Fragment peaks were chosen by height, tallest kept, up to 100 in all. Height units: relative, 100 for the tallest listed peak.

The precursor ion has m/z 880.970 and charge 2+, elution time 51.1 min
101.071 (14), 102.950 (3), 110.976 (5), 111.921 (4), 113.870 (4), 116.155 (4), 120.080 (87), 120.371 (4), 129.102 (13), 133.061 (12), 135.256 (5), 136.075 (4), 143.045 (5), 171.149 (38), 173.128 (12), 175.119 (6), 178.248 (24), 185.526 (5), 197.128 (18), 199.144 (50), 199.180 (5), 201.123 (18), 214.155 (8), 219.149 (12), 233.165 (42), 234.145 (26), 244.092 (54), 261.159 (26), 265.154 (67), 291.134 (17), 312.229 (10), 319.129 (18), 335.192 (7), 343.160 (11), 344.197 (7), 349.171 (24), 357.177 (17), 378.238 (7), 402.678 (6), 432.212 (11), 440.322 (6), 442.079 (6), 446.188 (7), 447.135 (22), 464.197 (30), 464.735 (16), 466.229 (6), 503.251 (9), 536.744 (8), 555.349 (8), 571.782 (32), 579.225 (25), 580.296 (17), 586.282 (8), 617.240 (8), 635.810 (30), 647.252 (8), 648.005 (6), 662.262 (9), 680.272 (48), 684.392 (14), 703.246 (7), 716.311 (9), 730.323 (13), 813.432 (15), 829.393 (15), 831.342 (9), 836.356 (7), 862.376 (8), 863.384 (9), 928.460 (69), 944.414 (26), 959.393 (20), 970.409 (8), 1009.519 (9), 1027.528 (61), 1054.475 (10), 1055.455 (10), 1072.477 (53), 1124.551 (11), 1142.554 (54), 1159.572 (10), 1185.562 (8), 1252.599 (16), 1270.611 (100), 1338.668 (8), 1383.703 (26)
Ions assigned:
ion	m/z
y2 +FV	265.154
y3 +L	378.238
b2 +VV	199.144
b3 +I	312.229
b4 +K	440.322
b5 +D	555.349
b6 +E	684.392
b7 +E	813.432
b8 +D	928.460
b8++	464.735
b9 +V	1027.528
b10 +D	1142.554
b10++	571.782
b11 +Q	1270.611
b11++	635.810
b12 +I	1383.703
b9-H2O	1009.519
b10-H2O	1124.551
b11-H2O	1252.599
a2	171.149
LF-CO internal	233.165
DQ internal	244.092
LF internal	261.159
VDQ internal	343.160
DQI internal	357.177
Imm-Q	101.071
Imm-F	120.080
Candidates, best first:
- VVIKDEEDVDQILFV, 99%
Chemical formula: C80H129N17O27
Calculated monoisotopic mass: 1759.9244 Da
Share of listed intensity explained: 55%
Cleavages seen: 12 of 14
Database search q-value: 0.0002

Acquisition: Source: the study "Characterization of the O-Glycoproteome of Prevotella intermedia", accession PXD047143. The sample analysed here came from Prevotella intermedia ATCC 25611 = DSM 20706. Conditions of this sample: strain: ATCC 25611. Cleavage enzyme: trypsin. Spectra were acquired on Orbitrap Fusion Lumos.